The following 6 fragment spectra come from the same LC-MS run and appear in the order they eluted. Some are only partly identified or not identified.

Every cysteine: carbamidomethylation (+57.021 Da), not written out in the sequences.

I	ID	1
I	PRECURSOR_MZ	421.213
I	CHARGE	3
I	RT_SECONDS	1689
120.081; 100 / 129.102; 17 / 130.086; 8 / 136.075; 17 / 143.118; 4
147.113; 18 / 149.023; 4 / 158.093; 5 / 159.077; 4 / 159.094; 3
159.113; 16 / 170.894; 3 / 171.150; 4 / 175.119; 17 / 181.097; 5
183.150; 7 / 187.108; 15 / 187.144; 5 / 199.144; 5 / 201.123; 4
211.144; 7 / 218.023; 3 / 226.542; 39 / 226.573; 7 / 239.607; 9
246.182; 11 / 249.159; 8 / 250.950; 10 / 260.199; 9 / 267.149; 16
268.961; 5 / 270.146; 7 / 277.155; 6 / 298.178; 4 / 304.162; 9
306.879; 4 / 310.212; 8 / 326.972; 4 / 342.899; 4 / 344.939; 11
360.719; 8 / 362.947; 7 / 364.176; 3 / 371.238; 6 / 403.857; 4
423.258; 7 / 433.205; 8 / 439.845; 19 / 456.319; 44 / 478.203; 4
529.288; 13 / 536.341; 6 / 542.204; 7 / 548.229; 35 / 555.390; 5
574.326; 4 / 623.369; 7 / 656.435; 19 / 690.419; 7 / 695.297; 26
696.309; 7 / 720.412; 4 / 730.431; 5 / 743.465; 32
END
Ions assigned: 129.102 y1-H2O, 130.086 y1-NH3, 136.075 imm Y, 147.113 y1, 260.199 y2, 360.719 y6(2+), 423.258 y3, 478.203 b5-CH4SO, 536.341 y4, 542.204 b5, 623.369 y5
Proposed peptide: M[+15.9949]AHADPSLYIK, probability 0.90
PTMs: oxidation on M1; Monoisotopic mass: 1260.6173 Da; Intensity explained: 15%; From protein: Epoxide hydrolase N-terminal domain-containing protein (FOMPIDRAFT_1030016, S8FI21); Residues the ladder does not order: M1-D5
Probable co-eluting peptide: VSTVPIVK/2 at m/z 421.77, with 187.108 b2, 246.182 y2, 456.319 y4, 555.390 y5, 656.435 y6, 743.465 y7

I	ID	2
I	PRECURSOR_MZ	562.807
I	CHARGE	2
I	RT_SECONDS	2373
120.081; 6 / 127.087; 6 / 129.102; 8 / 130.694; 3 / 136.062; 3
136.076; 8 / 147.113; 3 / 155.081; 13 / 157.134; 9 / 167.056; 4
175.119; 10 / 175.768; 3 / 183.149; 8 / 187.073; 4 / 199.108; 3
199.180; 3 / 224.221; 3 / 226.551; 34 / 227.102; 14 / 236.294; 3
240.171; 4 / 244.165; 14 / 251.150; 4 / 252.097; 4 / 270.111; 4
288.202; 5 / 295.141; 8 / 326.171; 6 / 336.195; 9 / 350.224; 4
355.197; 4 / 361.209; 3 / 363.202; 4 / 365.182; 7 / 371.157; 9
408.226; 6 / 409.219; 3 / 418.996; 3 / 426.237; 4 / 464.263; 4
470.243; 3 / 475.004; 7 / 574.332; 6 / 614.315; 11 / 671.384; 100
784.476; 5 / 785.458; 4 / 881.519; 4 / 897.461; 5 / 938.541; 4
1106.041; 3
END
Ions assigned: 175.119 y1, 187.073 b2, 270.111 int. DGP, 288.202 y2, 336.195 y6(2+), 574.332 y5, 671.384 y6, 784.476 y7, 881.519 y8, 938.541 y9
Proposed peptide: ADGPLPTANIR, probability 0.99
PTMs: none; Monoisotopic mass: 1123.5986 Da; Intensity explained: 37%; From protein: Succinate dehydrogenase [ubiquinone] flavoprotein subunit, mitochondrial (FOMPIDRAFT_1024584, S8E591); Residues the ladder does not order: A1-D2, T7-N9

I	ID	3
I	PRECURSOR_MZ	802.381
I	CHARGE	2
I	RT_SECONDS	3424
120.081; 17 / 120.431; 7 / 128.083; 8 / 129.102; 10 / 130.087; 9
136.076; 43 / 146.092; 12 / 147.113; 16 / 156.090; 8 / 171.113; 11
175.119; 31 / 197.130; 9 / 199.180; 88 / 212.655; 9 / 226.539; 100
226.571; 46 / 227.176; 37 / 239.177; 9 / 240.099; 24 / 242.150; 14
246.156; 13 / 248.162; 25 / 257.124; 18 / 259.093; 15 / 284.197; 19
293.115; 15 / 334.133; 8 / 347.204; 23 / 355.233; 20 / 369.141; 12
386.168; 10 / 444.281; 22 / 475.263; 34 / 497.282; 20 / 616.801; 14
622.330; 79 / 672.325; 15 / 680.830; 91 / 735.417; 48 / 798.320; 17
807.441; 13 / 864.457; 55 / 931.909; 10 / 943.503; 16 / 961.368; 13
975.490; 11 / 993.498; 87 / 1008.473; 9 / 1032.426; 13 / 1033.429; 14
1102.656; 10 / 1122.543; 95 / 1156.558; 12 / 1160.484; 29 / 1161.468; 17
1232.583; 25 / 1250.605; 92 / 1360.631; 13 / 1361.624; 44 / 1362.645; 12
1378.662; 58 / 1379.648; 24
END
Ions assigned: 129.102 y1-H2O, 130.087 y1-NH3, 136.076 imm Y, 147.113 y1, 248.162 y2, 444.281 y4, 798.320 b6, 943.503 y8, 961.368 b7, 1032.426 b8, 1033.429 b8 M+1, 1160.484 b9
Proposed peptide: [-17.0265]-QWYEAHYAQPVTK, probability 0.90
PTMs: cyclisation to pyroglutamate on the N-terminus; Monoisotopic mass: 1602.7467 Da; Intensity explained: 13%; Residues the ladder does not order: Q1-A5, P10-V11
Probable co-eluting peptide: IIQQEEEIFQTAR/2 at m/z 802.92, with 175.119 y1, 227.176 b2, 246.156 y2, 347.204 y3, 355.233 b3, 475.263 y4, 622.330 y5, 735.417 y6, 864.457 y7, 993.498 y8, 1122.543 y9, 1250.605 y10, 1378.662 y11

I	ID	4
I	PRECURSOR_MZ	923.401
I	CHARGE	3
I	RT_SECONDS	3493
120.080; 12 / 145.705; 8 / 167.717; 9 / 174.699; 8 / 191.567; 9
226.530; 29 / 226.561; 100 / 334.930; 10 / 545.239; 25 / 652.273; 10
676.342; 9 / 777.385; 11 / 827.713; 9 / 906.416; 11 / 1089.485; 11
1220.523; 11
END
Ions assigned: 120.080 imm F, 545.239 b10(2+), 652.273 b12-H2O(2+), 676.342 y6, 777.385 y7, 1089.485 b10, 1220.523 b11
Proposed peptide: AHHEQNSVADMTFSCFETGNQMVK, probability 0.60

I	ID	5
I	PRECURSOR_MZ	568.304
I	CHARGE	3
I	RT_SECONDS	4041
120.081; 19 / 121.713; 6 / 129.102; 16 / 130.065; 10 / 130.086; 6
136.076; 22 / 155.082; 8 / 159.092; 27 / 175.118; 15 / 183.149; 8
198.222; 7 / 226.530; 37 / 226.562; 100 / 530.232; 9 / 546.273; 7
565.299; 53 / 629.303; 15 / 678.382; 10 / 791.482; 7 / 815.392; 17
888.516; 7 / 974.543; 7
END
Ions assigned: 129.102 y1-H2O, 130.086 y1-NH3, 136.076 imm Y, 155.082 int. PG, 159.092 imm W, 530.232 b5, 565.299 y5, 629.303 b6, 678.382 y6, 815.392 b7, 888.516 y8
Proposed peptide: YSHAAVWPLLPGYTK, probability 0.90
PTMs: none; Monoisotopic mass: 1701.8879 Da; Intensity explained: 46%; From protein: Metalloprotease (FOMPIDRAFT_159018, S8FVW8); Residues the ladder does not order: Y1-A5, P8-L9, P11-K15

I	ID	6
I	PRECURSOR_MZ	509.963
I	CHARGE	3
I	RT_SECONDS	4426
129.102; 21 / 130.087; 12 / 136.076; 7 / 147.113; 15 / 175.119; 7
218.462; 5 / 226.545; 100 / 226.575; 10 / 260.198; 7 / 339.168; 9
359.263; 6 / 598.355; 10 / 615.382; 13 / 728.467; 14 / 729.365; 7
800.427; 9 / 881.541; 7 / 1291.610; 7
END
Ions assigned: 129.102 y1-H2O, 130.087 y1-NH3, 147.113 y1, 260.198 y2, 359.263 y3, 598.355 y5-NH3, 615.382 y5, 728.467 y6, 729.365 b7, 800.427 b8
Proposed peptide: GKLSVEDALQQVLK, probability 0.90
PTMs: none; Monoisotopic mass: 1526.8668 Da; Intensity explained: 43%; Residues the ladder does not order: G1-D7

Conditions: The analysed material came from Fomitopsis pinicola. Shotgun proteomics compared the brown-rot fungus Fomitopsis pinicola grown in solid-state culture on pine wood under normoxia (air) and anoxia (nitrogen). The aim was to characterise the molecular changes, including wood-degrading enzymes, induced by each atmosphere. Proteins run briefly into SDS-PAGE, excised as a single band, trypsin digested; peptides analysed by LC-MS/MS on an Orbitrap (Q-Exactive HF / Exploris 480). Proteolysis: trypsin. The data come from Orbitrap Exploris 480.